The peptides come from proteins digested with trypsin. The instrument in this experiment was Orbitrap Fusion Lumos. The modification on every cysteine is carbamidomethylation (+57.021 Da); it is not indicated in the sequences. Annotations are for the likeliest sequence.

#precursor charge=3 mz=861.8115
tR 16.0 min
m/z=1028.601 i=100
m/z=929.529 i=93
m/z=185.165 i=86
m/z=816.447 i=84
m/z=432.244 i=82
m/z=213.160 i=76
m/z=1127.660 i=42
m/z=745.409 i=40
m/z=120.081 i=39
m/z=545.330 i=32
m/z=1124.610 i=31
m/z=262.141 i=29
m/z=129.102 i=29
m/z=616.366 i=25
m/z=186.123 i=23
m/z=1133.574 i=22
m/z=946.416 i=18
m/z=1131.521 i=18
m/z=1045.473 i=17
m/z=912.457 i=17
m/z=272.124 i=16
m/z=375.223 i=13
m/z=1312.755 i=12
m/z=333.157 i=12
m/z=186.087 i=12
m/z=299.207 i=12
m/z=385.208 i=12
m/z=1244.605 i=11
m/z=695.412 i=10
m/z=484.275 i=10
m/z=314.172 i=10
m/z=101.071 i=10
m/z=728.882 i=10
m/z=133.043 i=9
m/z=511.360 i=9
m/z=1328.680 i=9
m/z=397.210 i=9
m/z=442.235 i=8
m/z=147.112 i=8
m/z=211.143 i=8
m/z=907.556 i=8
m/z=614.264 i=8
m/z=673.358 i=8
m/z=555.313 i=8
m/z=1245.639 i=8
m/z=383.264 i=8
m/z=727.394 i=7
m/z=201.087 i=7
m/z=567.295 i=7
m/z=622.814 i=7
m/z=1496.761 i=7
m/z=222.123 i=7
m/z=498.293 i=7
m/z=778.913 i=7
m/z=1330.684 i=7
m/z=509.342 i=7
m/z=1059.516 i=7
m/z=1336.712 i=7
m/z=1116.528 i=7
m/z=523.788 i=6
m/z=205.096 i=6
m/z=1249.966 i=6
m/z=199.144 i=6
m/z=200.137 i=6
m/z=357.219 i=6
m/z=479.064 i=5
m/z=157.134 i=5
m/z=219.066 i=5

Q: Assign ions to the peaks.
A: 101.071 is Q immonium, 120.081 is F immonium, 129.102 is y1-H2O, 133.043 is C(cam) immonium, 147.112 is y1, 185.165 is a2, 186.087 is int(GQ), 186.123 is int(GK), 199.144 is int(VV), 201.087 is int(AE), 205.096 is int(FG), 211.143 is int(PL), 213.160 is b2, 262.141 is y2, 272.124 is int(AEA), 299.207 is int(LGK), 314.172 is int(LAE), 333.157 is int(FGQ), 375.223 is y3, 383.264 is b4, 385.208 is int(LAEA), 397.210 is int(PLGE), 432.244 is y4, 511.360 is b5, 545.330 is y5, 614.264 is int(PLGEGC), 616.366 is y6, 727.394 is y7-H2O, 728.882 is b14^2+, 745.409 is y7, 816.447 is y8, 907.556 is b9, 929.529 is y9, 1028.601 is y10, 1124.610 is b11, 1127.660 is y11, 1312.755 is y13

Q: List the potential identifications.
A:
#1 LVLGKPLGEGCFGQVVLAEAIGLDK (0.99)

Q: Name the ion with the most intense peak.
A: m/z 1028.601: y10, the last 10 residues (VLAEAIGLDK), charge 1+.

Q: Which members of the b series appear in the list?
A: b2, b4, b5, b9, b11 and b14.